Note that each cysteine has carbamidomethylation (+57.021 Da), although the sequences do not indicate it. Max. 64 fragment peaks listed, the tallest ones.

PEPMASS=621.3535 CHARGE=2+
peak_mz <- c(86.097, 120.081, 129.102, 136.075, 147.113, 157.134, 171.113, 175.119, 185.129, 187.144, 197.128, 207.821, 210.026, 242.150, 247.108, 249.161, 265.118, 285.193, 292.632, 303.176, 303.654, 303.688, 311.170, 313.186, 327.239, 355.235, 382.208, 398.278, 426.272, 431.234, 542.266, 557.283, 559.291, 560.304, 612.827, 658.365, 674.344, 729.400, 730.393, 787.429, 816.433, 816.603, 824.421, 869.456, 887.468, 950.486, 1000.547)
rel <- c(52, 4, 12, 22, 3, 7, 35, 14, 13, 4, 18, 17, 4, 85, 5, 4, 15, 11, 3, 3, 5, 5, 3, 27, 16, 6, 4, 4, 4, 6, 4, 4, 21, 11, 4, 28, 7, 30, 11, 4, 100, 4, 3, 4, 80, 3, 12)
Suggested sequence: LGALASAVQQQR
Match probability: 99%
Alternative assignments: -
Modifications: none
Error: +2.9 ppm
Explained intensity: 74%
Cleavages seen: 10 of 11
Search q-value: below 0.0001
Measured neutral mass: 1240.692 Da
Peak identities: 86.10 [L/I immonium], 157.13 [internal AL-CO], 171.11 [b(2)], 175.12 [y(1)], 185.13 [internal AL], 242.15 [b(3)], 303.18 [y(2)], 313.19 [internal GALA], 327.24 [a(4)], 355.24 [b(4)], 398.28 [a(5)], 426.27 [b(5)], 431.23 [y(3)], 542.27 [y(4)-NH3], 559.29 [y(4)], 658.37 [y(5)], 729.40 [y(6)], 816.43 [y(7)], 869.46 [y(8)-H2O], 887.47 [y(8)], 1000.55 [y(9)]

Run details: Sample species: Burkholderia sp. H5.7(2011). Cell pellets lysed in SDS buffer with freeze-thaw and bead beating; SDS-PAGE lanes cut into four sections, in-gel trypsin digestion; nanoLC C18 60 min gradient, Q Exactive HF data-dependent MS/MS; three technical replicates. Sample conditions: strain: SRS-46; genome: SAMN08567954; material: cells; treatment: uranyl nitrate; dose: 1000 µM uranium; time: 1 day; medium: 4 M medium with 0.04% yeast extract. The digesting enzyme was trypsin.